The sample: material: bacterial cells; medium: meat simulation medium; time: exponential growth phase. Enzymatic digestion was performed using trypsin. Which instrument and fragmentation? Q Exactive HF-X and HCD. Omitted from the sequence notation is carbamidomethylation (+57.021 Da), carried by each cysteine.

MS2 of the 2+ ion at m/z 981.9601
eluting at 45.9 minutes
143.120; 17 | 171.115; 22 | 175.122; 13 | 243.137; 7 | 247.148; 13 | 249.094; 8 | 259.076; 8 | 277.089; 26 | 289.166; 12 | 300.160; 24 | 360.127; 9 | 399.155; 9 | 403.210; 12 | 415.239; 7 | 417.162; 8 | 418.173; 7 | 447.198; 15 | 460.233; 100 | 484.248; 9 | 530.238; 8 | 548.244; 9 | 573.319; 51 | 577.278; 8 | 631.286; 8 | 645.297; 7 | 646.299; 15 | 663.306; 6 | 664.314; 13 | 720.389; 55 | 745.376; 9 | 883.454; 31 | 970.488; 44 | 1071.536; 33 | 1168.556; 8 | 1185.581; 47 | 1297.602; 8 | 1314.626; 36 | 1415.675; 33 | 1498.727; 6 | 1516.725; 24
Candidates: {"GLEM(ox)TTENTSYFLGNNR": 0.99}
PTMs: oxidation on M4; Formula: C82H127N23O31S; Monoisotopic mass: 1961.8789 Da; Protein: Probable cadmium-transporting ATPase (CNY62_07140, A0A1D2KXA6); Taxon: Brochothrix thermosphacta; Residues whose order the peaks leave open: G1-L2
Peak labels: 143.120 = a2 | 171.115 = b2 | 175.122 = y1 | 243.137 = internal-LE | 249.094 = internal-M(ox)T | 259.076 = internal-EM(ox)-18 | 277.089 = internal-EM(ox) | 289.166 = y2 | 300.160 = b3 | 403.210 = y3 | 447.198 = b4 | 460.233 = y4 | 484.248 = b5-64 | 530.238 = b5-18 | 548.244 = b5 | 573.319 = y5 | 631.286 = b6-18 | 720.389 = y6 | 883.454 = y7 | 970.488 = y8 | 1071.536 = y9 | 1168.556 = y10-17 | 1185.581 = y10 | 1297.602 = y11-17 | 1314.626 = y11 | 1415.675 = y12 | 1498.727 = y13-18 | 1516.725 = y13